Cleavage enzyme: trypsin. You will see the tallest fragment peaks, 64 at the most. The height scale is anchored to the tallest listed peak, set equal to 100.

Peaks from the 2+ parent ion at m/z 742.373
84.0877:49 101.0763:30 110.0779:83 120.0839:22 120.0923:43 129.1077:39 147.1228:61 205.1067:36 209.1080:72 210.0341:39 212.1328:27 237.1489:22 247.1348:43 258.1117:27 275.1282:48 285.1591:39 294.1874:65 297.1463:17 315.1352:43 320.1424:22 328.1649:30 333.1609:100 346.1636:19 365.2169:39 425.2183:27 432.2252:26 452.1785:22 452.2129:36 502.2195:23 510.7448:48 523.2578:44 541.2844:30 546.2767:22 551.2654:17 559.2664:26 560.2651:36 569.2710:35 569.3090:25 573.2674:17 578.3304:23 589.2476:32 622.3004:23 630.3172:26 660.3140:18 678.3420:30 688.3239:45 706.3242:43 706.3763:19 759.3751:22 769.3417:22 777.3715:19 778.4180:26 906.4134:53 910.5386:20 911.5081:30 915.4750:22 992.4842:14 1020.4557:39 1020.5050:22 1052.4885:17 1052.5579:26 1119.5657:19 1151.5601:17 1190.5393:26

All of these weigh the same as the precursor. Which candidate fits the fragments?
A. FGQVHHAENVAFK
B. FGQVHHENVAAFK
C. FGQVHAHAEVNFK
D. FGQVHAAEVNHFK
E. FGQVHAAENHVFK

The answer is A.

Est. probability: 0.99
Identified fragments:
m/z 333.1609: b3
m/z 346.1636: internal-HHA
m/z 365.2169: y3
m/z 432.2252: b4
m/z 502.2195: b9-17^2+
m/z 510.7448: b9^2+
m/z 551.2654: b5-18
m/z 560.2651: b10^2+
m/z 578.3304: y5
m/z 660.3140: b12-18^2+
m/z 688.3239: b6-18
m/z 759.3751: b7-18
m/z 777.3715: b7
m/z 778.4180: y7
m/z 906.4134: b8
m/z 915.4750: y8
m/z 1020.4557: b9